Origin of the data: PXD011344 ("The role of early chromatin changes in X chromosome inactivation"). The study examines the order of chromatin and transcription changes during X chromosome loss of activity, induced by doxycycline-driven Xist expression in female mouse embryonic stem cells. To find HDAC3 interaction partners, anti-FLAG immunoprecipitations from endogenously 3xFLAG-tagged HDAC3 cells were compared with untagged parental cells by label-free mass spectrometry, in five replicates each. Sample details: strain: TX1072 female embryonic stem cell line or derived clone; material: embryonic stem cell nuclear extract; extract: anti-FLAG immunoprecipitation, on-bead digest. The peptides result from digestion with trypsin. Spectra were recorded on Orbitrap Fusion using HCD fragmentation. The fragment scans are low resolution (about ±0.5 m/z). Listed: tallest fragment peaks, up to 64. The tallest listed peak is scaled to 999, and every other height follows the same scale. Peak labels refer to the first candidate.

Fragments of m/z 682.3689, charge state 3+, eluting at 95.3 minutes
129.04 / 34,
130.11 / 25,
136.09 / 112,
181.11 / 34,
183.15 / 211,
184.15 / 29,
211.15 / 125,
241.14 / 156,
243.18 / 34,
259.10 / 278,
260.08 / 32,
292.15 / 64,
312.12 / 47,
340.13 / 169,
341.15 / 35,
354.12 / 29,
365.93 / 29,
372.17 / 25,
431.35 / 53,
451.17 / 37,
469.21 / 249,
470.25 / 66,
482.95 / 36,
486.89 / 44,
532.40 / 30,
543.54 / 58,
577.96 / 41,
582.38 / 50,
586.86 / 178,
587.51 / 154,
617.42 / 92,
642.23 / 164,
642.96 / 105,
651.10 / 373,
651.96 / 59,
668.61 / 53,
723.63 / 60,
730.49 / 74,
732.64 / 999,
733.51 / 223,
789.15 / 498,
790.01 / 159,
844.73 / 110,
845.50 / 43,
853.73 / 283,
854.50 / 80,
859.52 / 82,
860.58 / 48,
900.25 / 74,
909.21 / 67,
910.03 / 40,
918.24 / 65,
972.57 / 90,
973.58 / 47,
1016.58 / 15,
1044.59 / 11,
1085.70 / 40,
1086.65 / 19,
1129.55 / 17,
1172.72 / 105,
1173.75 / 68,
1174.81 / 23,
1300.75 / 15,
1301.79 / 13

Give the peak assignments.
y3 +KRK = 431.35; y5 +GE = 617.42; y6 +L = 730.49; y6 2+ = 365.93; y7 +E = 859.52; y8 +L = 972.57; y8 2+ = 486.89; y9 +L = 1085.70; y9 2+ = 543.54; y10 +S = 1172.72; y10 2+ = 586.86; y11 +Q = 1300.75; y11 2+ = 651.10; y12 2+ +Y = 732.64; y13 2+ +L = 789.15; y14 2+ +E = 853.73; y15 2+ +E = 918.24; b2 +(-17.03)-QV = 211.15; b3 +E = 340.13; b4 +E = 469.21; b5 +L = 582.38; y1-H2O = 129.04; y10-H2O 2+ = 577.96; y14-H2O 2+ = 844.73; b4-H2O = 451.17; a2 = 183.15; a3 = 312.12; Imm-Y = 136.09; b4 13C = 470.25; y7 13C = 860.58; y8 13C = 973.58; y9 13C = 1086.65; y10 13C = 1173.75; y11 13C = 1301.79

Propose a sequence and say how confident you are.
(-17.03)-QVEELYQSLLELGEKRK [99%]

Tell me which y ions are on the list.
y3, y5, y6, y7, y8, y9, y10, y11, y12, y13, y14 and y15.

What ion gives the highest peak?
Peak m/z 732.64 -> y12 2+: the last 12 residues (YQSLLELGEKRK), charge 2+.